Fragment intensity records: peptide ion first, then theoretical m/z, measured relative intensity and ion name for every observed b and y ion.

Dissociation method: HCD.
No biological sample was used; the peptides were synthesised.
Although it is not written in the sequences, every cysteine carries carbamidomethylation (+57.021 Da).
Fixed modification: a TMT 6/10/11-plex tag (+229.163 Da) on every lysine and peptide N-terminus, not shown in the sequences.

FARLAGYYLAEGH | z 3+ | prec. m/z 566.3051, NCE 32
mz:156.077 ab:99 = y1
mz:213.098 ab:55 = y2
mz:302.692 ab:6 = b3(2+)
mz:342.141 ab:11 = y3
mz:377.239 ab:2 = b1
mz:413.178 ab:9 = y4
mz:423.263 ab:2 = b6(2+)
mz:448.276 ab:1 = b2
mz:504.795 ab:5 = b7(2+)
mz:526.262 ab:3 = y5
mz:586.327 ab:32 = b8(2+)
mz:642.869 ab:57 = b9(2+)
mz:678.387 ab:57 = b10(2+)
mz:689.325 ab:3 = y6
mz:742.909 ab:80 = b11(2+)
mz:771.419 ab:100 = b12(2+)
mz:1008.583 ab:2 = b7
mz:1171.646 ab:3 = b8
mz:1284.730 ab:2 = b9
mz:1355.767 ab:1 = b10

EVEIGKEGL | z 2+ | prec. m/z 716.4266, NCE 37
mz:132.102 ab:4 = y1
mz:359.213 ab:77 = b1
mz:458.281 ab:53 = b2
mz:557.847 ab:41 = b6(2+)
mz:587.324 ab:100 = b3
mz:622.369 ab:65 = b7(2+)
mz:650.879 ab:38 = b8(2+)
mz:675.424 ab:16 = y4
mz:700.408 ab:51 = b4
mz:732.445 ab:74 = y5
mz:757.429 ab:21 = b5
mz:845.529 ab:46 = y6
mz:974.572 ab:34 = y7
mz:1073.640 ab:28 = y8

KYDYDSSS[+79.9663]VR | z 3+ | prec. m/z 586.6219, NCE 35
mz:175.119 ab:39 = y1
mz:274.187 ab:32 = y2
mz:294.218 ab:9 = b1(2+)
mz:375.749 ab:5 = b2(2+)
mz:433.263 ab:100 = b3(2+)
mz:514.794 ab:7 = b4(2+)
mz:572.308 ab:80 = b5(2+)
mz:615.824 ab:21 = b6(2+)
mz:659.340 ab:4 = b7(2+)